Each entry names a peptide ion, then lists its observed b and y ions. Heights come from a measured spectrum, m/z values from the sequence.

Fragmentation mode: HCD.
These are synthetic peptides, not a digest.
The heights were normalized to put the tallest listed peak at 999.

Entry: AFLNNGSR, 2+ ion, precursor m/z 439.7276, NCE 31
175.1190	253	y1
219.1128	532	b2
262.1510	141	y2
319.1725	76	y3
330.6748	64	y6++
332.1969	68	b3
404.2090	56	y7++
433.2154	218	y4
446.2398	28	b4
547.2583	845	y5
560.2827	2	b5
617.3042	66	b6
660.3423	999	y6
807.4108	35	y7

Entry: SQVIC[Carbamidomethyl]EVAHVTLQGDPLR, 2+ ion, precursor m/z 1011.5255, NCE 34
175.1190	515	y1
216.0979	367	b2
315.1663	611	b3
385.2558	589	y3
428.2504	200	b4
733.3770	999	b13++
998.5629	148	y9
1135.6218	299	y10
1206.6589	323	y11

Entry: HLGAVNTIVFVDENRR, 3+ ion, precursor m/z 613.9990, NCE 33
175.1190	157	y1
223.1351	26	y3++
251.1503	291	b2
287.6564	42	y4++
308.1717	20	b3
379.2088	22	b4
445.2630	27	y3
517.7725	30	y8++
574.3056	106	y4
574.3146	106	y9++
592.3202	38	b6
624.8384	27	y10++
681.8599	66	y11++
731.3940	73	y12++
766.9126	95	y13++
795.4233	999	y14++
851.9654	477	y15++
935.4694	34	y7

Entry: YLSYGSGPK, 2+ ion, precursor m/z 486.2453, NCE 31
147.1128	388	y1
244.1656	399	y2
277.1547	155	b2
301.1870	102	y3
348.1716	37	y7++
364.1867	29	b3
388.2191	110	y4
445.2405	159	y5
584.2715	26	b5
608.3038	206	y6
695.3359	999	y7
728.3250	103	b7
808.4199	209	y8
825.3777	83	b8

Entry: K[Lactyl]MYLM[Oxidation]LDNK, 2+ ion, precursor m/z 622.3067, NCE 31
147.1128	848	y1
261.1557	999	y2
332.1638	563	b2
375.1967	25	y6++
376.1827	93	y3
489.2667	299	y4
492.2325	71	b7++
495.2272	587	b3
549.2539	47	b8++
608.3112	85	b4
636.3021	121	y5
749.3862	481	y6
755.3466	82	b5
912.4495	852	y7
983.4576	14	b7
1043.4900	179	y8